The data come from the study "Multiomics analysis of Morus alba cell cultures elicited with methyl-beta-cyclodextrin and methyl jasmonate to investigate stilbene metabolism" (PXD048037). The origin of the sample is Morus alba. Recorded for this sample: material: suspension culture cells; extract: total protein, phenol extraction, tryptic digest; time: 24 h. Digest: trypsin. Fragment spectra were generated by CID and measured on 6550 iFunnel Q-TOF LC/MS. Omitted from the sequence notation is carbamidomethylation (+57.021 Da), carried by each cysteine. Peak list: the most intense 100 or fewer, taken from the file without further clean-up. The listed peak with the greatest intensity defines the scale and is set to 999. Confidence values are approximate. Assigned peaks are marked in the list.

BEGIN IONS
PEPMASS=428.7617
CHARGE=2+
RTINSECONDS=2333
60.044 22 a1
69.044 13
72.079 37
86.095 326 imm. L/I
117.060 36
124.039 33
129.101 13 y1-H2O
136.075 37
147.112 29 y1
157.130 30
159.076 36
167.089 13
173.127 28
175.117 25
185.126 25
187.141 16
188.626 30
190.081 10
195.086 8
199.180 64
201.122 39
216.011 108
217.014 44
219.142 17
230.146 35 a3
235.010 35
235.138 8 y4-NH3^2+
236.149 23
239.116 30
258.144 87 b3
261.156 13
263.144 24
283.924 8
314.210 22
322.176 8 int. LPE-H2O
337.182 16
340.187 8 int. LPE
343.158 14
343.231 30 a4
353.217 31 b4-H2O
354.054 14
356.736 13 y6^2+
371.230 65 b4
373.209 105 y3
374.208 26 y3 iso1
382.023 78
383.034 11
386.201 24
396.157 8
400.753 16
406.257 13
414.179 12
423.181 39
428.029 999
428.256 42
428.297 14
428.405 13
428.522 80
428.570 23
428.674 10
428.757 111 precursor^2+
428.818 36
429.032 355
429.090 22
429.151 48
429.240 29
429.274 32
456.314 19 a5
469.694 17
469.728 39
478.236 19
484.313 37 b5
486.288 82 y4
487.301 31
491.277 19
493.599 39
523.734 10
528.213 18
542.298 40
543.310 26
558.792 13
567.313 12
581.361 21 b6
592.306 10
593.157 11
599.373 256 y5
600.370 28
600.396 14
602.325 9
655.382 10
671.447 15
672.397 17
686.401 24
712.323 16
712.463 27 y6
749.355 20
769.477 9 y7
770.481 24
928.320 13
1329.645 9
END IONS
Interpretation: SGIILPEK
Match probability: 99%
Mods: none
Elemental formula: C39H69N9O12
Mass error: +2.7 ppm
Matched intensity: 30%
Bond coverage: 7 of 7
Source protein: Protein groES (L484_013551, W9R2W1)
Residues: 25-32
Observed mass: 855.509 Da
Cleavage: one end was not made by the enzyme